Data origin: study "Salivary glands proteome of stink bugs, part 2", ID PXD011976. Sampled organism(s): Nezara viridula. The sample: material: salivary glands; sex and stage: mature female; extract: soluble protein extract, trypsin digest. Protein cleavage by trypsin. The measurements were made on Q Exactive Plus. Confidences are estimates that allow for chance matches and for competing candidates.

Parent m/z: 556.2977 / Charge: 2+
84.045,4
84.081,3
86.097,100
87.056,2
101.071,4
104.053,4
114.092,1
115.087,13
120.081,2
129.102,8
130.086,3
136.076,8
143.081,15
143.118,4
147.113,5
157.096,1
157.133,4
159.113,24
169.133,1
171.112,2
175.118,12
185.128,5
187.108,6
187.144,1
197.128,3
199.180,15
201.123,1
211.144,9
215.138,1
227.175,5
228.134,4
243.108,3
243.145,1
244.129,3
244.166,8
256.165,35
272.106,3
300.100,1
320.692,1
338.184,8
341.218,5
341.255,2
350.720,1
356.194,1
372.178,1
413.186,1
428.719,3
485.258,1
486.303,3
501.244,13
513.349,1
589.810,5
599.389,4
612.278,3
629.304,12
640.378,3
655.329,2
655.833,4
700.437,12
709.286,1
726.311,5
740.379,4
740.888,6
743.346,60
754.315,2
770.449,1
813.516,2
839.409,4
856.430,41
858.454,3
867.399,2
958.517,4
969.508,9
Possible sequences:
  AALLNQYYR	0.99
Modifications: none | Formula: C51H78N14O14 | Calculated monoisotopic mass: 1110.5822 Da | Error: -1.2 ppm | Intensity explained: 71% | Bonds covered: 7 of 8 | Protein match: Prolyl-tRNA synthetase (NEZAVI_LOCUS3256, A0A9P0H018) | Residues: 216-224 | Protein's organism: Nezara viridula
Peak assignments:
imm Q-NH3 84.045
imm L/I 86.097
imm N 87.056
imm Q 101.071
a2 115.087
imm Y 136.076
b2 143.081
int AL-CO 157.133
y1 175.118
int AL 185.128
int LL-CO 199.180
int LL 227.175
int LN 228.134
int NQ 243.108
b3 256.165
y2 338.184
int LLN 341.218
int LNQ 356.194
y5^2+ 372.178
y6^2+ 428.719
y7^2+ 485.258
y3 501.244
y4-NH3 612.278
y4 629.304
y5-NH3 726.311
y5 743.346
y6-NH3 839.409
y6 856.430
y7 969.508